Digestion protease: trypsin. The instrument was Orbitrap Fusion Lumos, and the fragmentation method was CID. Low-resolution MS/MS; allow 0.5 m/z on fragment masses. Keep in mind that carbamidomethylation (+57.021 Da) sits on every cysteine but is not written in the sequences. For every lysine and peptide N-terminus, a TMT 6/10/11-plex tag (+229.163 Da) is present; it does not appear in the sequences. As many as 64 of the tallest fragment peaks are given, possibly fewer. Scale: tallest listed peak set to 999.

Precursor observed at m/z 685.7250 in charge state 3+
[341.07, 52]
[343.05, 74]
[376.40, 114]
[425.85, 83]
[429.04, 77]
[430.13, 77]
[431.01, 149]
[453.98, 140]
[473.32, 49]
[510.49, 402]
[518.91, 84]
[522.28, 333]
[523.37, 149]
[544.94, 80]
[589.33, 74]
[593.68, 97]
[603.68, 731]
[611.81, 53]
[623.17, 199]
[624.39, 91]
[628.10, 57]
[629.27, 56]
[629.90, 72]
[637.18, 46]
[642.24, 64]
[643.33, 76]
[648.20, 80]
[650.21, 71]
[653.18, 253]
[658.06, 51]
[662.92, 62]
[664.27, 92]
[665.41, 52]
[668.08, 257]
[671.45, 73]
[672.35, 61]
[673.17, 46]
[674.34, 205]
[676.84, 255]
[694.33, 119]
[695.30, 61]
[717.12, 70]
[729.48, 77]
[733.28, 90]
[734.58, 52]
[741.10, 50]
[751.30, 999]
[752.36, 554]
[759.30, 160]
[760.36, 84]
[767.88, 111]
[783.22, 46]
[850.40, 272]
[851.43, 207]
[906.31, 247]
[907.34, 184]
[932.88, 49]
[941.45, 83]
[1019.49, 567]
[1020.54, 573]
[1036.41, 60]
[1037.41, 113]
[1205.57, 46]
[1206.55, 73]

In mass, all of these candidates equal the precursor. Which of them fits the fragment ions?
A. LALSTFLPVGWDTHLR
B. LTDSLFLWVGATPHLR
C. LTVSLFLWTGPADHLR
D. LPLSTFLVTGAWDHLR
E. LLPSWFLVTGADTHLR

(B)
Ion types: b and y; matched: 2 for A, 15 for B, 3 for C, 5 for D and 3 for E.

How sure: almost certain, 99%
Peaks accounted for: 522.28 -> y4; 623.17 -> y5; 694.33 -> y6; 751.30 -> y7; 376.40 -> y7(2+); 850.40 -> y8; 425.85 -> y8(2+); 1036.41 -> y9; 518.91 -> y9(2+); 343.05 -> b1; 759.30 -> b5; 906.31 -> b6; 1019.49 -> b7; 1205.57 -> b8; 603.68 -> b8(2+); 653.18 -> b9(2+); 767.88 -> b12(2+); 941.45 -> b15(2+); 733.28 -> y7-H2O; 523.37 -> y4+i; 695.30 -> y6+i; 752.36 -> y7+i; 760.36 -> b5+i; 907.34 -> b6+i